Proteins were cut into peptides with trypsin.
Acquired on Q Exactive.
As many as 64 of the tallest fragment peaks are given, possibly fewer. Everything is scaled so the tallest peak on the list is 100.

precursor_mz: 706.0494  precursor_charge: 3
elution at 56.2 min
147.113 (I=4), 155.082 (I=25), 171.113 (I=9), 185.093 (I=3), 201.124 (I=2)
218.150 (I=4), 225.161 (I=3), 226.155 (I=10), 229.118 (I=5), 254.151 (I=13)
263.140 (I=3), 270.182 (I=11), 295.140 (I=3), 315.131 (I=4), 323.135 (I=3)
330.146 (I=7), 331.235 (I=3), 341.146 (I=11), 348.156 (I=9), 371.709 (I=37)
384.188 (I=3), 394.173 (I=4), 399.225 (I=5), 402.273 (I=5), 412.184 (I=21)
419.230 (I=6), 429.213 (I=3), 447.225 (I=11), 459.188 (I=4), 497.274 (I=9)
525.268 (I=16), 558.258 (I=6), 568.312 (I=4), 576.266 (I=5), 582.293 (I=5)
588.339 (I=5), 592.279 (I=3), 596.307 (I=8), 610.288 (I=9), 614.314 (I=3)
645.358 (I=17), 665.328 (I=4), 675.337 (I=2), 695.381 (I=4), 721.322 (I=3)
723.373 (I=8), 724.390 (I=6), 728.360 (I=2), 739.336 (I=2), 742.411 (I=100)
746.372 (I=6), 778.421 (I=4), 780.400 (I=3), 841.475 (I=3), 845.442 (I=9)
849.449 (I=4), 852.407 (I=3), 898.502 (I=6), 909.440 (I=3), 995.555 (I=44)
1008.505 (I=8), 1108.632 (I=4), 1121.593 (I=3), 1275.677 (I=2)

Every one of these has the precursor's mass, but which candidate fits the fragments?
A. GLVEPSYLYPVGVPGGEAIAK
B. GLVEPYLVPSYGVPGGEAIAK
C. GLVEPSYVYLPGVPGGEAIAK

The answer is C.

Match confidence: high
Fragment matches: {"147.113": "y1", "155.082": "int. PG", "171.113": "b2", "185.093": "int. PS", "201.124": "y2-17", "218.150": "y2", "229.118": "int. VE", "254.151": "int. PGV", "263.140": "int. YV", "270.182": "b3", "315.131": "int. GGEA", "330.146": "int. PSY-18", "331.235": "y3", "341.146": "int. PGGE", "348.156": "int. PSY", "371.709": "y8(2+)", "399.225": "b4", "402.273": "y4", "412.184": "int. PGGEA", "447.225": "int. PSYV", "525.268": "int. PGGEAI", "588.339": "y6", "610.288": "int. PSYVY", "645.358": "y7", "723.373": "int. PSYVYL", "728.360": "b7-18", "742.411": "y8", "746.372": "b7", "841.475": "y9", "845.442": "b8", "898.502": "y10", "995.555": "y11", "1008.505": "b9", "1108.632": "y12", "1121.593": "b10"}